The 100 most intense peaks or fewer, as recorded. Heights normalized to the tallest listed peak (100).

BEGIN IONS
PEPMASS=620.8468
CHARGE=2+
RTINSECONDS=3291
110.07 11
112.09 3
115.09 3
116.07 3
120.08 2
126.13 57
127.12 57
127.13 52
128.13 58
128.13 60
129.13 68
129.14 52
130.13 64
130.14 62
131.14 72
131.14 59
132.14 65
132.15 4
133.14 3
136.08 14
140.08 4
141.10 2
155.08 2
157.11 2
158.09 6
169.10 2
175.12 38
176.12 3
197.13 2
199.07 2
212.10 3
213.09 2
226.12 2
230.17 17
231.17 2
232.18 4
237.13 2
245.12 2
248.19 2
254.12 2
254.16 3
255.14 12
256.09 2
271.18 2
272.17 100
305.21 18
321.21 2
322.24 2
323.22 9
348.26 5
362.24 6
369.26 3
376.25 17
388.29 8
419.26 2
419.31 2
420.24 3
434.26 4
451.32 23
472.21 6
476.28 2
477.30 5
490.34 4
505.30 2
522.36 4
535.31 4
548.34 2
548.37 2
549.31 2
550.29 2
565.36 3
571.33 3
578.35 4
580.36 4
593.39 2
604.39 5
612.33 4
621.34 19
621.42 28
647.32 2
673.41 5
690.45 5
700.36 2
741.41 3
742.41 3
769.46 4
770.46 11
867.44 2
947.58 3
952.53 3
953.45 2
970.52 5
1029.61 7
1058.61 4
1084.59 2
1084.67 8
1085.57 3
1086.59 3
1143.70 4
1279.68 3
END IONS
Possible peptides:
1. (tmtpro)-ATTYIDPR 0.95
Elemental formula: C49[13C]7H90N12[15N]2O17; Theoretical neutral mass: 1239.6784 Da; Matched intensity: 76%; Cleavages seen: 6 of 7; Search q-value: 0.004; Source protein: E3 ubiquitin-protein ligase Itchy (Itch, Q8C863); Species: Mus musculus; Order not fixed by the main ion series: I5-D6
Annotation: [(112.09, "imm(R-NH3)"), (126.13, "reporter ion"), (127.12, "reporter ion"), (127.13, "reporter ion"), (128.13, "reporter ion"), (128.13, "reporter ion"), (129.13, "reporter ion"), (129.14, "reporter ion"), (130.13, "reporter ion"), (130.14, "reporter ion"), (131.14, "reporter ion"), (131.14, "reporter ion"), (132.14, "reporter ion"), (132.15, "reporter ion"), (133.14, "reporter ion"), (136.08, "imm(Y)"), (157.11, "y1-H2O"), (158.09, "y1-NH3"), (175.12, "y1"), (176.12, "y1 M+1"), (213.09, "int DP"), (254.16, "y2-H2O"), (255.14, "y2-NH3"), (272.17, "y2"), (305.21, "intact tag"), (348.26, "a1"), (376.25, "b1"), (477.30, "b2"), (578.35, "b3"), (612.33, "prec-NH3++"), (741.41, "b4")]

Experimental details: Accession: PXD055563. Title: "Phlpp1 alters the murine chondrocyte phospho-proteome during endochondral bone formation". Taxonomy: Mus musculus. Sample details: material: chondrocytes; extract: total protein (unenriched); fraction: 11. The proteins had been digested by trypsin. MS/MS acquired on Orbitrap Fusion Lumos.